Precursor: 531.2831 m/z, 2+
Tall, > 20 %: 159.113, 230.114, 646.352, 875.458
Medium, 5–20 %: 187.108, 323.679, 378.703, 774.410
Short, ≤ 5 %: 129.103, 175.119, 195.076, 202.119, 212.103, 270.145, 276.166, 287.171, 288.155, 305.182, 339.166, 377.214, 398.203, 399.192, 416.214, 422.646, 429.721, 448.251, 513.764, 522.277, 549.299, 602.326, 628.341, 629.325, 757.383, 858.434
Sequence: SVTQPTATTR (secure, 99%)
Chemical formula: C43H76N14O17
Intensity explained: 94%
Bond coverage: 8 of 9
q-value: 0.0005
Order not shown by the fragments: S1-V2
Labelled peaks:
175.12  y1+
276.17  y2+
377.21  y3+
448.25  y4+
549.30  y5+
646.35  y6+
323.68  y6++
774.41  y7+
875.46  y8+
187.11  b2+
288.16  b3+
416.21  b4+
628.34  y6-H2O+
629.33  y6-NH3+
757.38  y7-NH3+
378.70  y7-H2O++
858.43  y8-NH3+
429.72  y8-NH3++
270.15  b3-H2O+
398.20  b4-H2O+
159.11  a2+
522.28  precursor-H2O++
202.12  internal TQ-CO
212.10  internal TQ-H2O
230.11  internal TQ

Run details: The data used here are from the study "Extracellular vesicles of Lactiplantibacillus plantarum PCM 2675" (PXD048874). The sample was digested using trypsin. MS instrument: Q Exactive HF.